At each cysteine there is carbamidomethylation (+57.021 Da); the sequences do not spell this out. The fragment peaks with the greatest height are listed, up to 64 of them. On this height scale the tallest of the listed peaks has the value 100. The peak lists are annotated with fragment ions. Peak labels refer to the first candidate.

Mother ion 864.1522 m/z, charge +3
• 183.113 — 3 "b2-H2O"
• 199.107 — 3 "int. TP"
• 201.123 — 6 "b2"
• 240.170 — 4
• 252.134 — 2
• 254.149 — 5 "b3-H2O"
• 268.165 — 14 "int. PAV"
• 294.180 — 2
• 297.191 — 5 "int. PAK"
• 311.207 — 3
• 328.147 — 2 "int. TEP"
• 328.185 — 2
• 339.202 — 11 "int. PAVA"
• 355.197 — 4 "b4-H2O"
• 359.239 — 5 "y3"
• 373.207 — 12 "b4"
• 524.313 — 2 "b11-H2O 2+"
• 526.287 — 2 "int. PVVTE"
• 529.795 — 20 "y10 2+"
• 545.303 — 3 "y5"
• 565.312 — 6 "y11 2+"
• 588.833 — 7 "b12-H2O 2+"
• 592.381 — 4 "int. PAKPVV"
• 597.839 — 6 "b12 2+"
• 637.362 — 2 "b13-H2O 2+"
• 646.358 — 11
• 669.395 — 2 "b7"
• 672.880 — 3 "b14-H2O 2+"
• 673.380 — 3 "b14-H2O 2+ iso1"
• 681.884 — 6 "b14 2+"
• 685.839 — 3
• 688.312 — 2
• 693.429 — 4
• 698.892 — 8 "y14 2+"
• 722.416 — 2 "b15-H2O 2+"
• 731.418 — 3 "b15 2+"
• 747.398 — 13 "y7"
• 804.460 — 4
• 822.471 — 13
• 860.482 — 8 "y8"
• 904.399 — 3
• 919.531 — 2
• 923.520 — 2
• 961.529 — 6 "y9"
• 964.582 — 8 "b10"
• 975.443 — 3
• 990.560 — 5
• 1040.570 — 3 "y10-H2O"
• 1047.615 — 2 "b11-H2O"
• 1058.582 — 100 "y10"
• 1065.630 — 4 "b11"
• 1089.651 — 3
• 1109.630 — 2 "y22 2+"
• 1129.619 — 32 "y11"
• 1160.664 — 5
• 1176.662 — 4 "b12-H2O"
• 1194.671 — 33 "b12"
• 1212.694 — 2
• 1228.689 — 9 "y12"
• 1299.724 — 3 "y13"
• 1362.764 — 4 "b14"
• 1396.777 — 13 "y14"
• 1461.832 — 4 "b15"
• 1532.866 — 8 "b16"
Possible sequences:
#1 VTATPAKPVVTEPAVAPTLTTADAIR (very high, 99%)
Modifications: none
Theoretical neutral mass: 2589.4378 Da
Error: -1.2 ppm
Explained intensity: 84%
Cleavages seen: 15 of 25
Observed mass: 2589.435 Da

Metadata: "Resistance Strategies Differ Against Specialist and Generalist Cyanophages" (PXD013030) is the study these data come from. Enzyme: trypsin. Spectra were acquired by HCD fragmentation; the instrument was Q Exactive.